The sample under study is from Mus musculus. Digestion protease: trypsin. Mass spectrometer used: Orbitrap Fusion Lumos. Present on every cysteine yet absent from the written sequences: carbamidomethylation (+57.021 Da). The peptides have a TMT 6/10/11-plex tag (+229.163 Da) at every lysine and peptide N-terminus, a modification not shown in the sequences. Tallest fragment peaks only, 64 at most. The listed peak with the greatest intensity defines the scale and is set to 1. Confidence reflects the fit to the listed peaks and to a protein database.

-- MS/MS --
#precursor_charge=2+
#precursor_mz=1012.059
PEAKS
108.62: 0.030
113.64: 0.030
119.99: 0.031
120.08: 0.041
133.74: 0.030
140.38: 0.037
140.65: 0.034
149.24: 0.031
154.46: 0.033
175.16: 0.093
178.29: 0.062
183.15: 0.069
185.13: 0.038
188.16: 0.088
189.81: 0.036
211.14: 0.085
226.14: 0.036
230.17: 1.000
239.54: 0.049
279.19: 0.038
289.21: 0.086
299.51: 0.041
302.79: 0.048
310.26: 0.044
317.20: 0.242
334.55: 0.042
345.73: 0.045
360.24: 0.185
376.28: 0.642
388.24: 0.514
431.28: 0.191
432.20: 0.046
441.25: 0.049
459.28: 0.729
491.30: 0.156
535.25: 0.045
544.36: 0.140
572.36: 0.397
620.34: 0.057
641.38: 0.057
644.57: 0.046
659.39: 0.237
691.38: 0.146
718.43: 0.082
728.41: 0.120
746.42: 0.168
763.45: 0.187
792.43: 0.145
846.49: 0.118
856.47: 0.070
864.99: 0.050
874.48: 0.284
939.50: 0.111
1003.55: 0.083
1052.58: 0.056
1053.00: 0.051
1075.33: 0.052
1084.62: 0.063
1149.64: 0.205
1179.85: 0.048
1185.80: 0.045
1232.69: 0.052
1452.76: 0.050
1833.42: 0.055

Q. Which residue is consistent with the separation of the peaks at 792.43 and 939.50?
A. gap=147.07; residue=phenylalanine (F); residue mass=147.07

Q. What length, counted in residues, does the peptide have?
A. It contains 15 residues.

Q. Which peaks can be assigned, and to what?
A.
- 376.28: y1 +K
- 491.30: y2 +D
- 620.34: y3 +E
- 691.38: y4 +A
- 792.43: y5 +T
- 939.50: y6 +F
- 1052.58: y7 +L
- 1149.64: y8 +P
- 317.20: b1 +S
- 388.24: b2 +A
- 459.28: b3 +A
- 572.36: b4 +L
- 659.39: b5 +S
- 746.42: b6 +S
- 874.48: b7 +Q
- 1084.62: b9 +PL
- 641.38: b5-H2O
- 728.41: b6-H2O
- 856.47: b7-H2O
- 289.21: a1
- 360.24: a2
- 431.28: a3
- 544.36: a4
- 718.43: a6
- 846.49: a7
- 1003.55: parent-NH3^2
- 183.15: int PL-CO
- 211.14: int PL
- 120.08: immonium F
- 230.17: tag ion

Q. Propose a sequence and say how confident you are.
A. SAALSSQPLFTAEDK
Conf.: confident, 99%

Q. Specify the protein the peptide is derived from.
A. Eukaryotic translation initiation factor 4 gamma 3 (Eif4g3, Q80XI3), residues 284 to 298.

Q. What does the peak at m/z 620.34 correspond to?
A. m/z 620.34: y3, the last 3 residues (EDK), charge 1+.

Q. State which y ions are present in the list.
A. y1, y2, y3, y4, y5, y6, y7 and y8.